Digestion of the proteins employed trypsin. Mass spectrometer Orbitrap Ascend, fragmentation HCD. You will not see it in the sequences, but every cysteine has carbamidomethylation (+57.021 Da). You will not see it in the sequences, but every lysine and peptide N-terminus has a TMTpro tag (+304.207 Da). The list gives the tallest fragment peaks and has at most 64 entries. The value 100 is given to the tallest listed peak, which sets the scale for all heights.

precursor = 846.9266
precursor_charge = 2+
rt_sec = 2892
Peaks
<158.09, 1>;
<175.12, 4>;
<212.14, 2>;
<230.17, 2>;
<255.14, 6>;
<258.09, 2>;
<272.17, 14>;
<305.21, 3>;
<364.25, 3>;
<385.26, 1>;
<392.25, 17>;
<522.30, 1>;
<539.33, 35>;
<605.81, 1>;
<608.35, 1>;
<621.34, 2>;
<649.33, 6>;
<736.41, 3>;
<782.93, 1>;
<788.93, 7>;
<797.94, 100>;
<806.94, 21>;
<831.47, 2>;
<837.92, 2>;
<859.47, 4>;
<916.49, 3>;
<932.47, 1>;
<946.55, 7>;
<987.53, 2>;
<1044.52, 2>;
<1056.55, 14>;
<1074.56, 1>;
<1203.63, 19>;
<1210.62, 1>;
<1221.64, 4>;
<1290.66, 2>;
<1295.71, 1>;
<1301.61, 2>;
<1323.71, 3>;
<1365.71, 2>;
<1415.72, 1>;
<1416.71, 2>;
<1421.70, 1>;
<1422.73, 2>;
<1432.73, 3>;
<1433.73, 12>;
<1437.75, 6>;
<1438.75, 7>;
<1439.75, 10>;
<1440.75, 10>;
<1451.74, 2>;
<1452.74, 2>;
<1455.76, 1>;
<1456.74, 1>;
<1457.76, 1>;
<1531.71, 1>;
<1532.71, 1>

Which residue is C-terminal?
The residue is arginine (R).

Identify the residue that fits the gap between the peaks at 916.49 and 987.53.
For a gap of 71.04, the match is alanine (A), with residue mass 71.04.

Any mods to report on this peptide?
Modified: yes (phosphorylation on S8).

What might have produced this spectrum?
SPCPLGAS(+79.97)PGLPR (very high)

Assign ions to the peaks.
797.94 -> precursor-H3PO4(2+), 539.33 -> y5, 1203.63 -> y12-H3PO4, 392.25 -> b1, 272.17 -> y2, 1056.55 -> b8-H3PO4, 946.55 -> y10-H3PO4, 255.14 -> y2-NH3, 649.33 -> b3, 859.47 -> b5, 175.12 -> y1, 1323.71 -> b11-H3PO4, 364.25 -> a1, 736.41 -> y8-H3PO4, 916.49 -> b6, 305.21 -> cleaved tag, 1301.61 -> y12, 987.53 -> b7, 258.09 -> internal PC, 831.47 -> a5, 621.34 -> a3, 1044.52 -> y10, 837.92 -> precursor-H2O(2+), 385.26 -> y3, 608.35 -> y6-H3PO4, 522.30 -> y5-NH3, 158.09 -> y1-NH3, 1210.62 -> b10-H3PO4

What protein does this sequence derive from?
Immunoglobulin superfamily DCC subclass member 4 (IGDCC4, Q8TDY8), residues 1231 to 1243.

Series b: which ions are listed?
b1, b3, b5, b6 and b7.